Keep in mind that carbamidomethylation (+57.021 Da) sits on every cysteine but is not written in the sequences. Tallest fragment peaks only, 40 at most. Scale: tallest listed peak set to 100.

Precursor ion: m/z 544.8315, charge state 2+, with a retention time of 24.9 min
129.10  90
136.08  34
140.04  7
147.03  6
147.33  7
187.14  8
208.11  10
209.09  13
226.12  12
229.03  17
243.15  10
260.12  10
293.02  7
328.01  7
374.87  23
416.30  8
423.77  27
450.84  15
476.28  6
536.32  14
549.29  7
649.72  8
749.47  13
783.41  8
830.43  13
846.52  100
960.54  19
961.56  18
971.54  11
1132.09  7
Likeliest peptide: KNPGYIKLR (0.99)
Modified residues: none
Elemental formula: C50H85N15O12
Theoretical neutral mass: 1087.6502 Da
Explained intensity: 41%
Bond coverage: 3 of 8
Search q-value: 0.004
Observed mass: 1087.648 Da
Order not fixed by the main ion series: K1-N2, G4-I6, K7-R9
Marked peaks: 846.52 y7, 136.08 imm(Y), 423.77 y7++, 536.32 prec-NH3++, 749.47 y6, 226.12 b2-NH3, 243.15 b2, 416.30 y3

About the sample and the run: Derived from Homo sapiens. Conditions of this sample: material: frontal cortex; clinical group: Alzheimer's disease. The protease used was Lys-N. Instrument: Orbitrap Eclipse (fragmentation by HCD).